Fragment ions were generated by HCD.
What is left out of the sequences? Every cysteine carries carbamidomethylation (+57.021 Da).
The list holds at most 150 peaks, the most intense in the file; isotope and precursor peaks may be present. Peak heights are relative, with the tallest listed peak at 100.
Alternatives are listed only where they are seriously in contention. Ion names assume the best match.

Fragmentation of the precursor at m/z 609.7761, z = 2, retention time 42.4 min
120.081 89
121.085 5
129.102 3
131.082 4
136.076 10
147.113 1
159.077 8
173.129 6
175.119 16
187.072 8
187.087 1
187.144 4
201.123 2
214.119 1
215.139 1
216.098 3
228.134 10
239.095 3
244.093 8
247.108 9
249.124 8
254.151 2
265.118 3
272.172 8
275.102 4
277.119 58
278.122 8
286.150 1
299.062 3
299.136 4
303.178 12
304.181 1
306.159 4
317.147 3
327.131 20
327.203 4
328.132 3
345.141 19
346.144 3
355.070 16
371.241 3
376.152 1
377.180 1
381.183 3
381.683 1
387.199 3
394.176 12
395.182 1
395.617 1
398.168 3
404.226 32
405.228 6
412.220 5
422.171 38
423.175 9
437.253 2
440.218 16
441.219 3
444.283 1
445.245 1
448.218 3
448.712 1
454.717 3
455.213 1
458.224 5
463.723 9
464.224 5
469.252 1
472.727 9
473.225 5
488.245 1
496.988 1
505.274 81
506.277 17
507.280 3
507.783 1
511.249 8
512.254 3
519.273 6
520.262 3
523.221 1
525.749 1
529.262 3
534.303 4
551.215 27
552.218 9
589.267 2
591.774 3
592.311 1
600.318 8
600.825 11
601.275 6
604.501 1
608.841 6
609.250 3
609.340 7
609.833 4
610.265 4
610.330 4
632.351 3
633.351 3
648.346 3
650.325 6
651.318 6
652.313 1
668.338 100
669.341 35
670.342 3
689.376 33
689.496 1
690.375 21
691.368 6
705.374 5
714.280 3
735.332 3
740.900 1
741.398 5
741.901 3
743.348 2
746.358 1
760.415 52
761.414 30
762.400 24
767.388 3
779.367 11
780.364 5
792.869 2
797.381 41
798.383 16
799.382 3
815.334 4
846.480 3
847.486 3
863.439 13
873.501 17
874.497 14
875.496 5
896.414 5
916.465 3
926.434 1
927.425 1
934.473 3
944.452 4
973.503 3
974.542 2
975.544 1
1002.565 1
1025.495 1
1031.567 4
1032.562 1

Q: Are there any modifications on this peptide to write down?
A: Affirmative: cyclisation to pyroglutamate on the N-terminus.

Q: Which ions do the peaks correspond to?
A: 175.12 (y1); 303.18 (y2); 404.23 (y3); 505.27 (y4); 668.34 (y5); 797.38 (y6); 944.45 (y7); 472.73 (y7++); 275.10 (b2); 422.17 (b3); 551.22 (b4); 714.28 (b5); 815.33 (b6); 286.15 (y2-NH3); 387.20 (y3-NH3); 488.25 (y4-NH3); 650.33 (y5-H2O); 651.32 (y5-NH3); 779.37 (y6-H2O); 926.43 (y7-H2O); 927.43 (y7-NH3); 463.72 (y7-H2O++); 247.11 (a2); 394.18 (a3); 523.22 (a4); 249.12 (internal FE-CO); 265.12 (internal YT); 277.12 (internal FE); 120.08 (immonium F); 136.08 (immonium Y); 121.09 (immonium F 13C); 278.12 (internal FE 13C); 304.18 (y2 13C); 395.18 (a3 13C); 405.23 (y3 13C); 423.18 (b3 13C); 464.22 (y7-H2O++ 13C); 473.23 (y7++ 13C); 506.28 (y4 13C); 507.28 (y4 13C2); 552.22 (b4 13C); 669.34 (y5 13C); 670.34 (y5 13C2); 780.36 (y6-H2O 13C); 798.38 (y6 13C); 799.38 (y6 13C2)

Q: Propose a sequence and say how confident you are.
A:
  [-17.0265]-QYFEYTTQR | 99%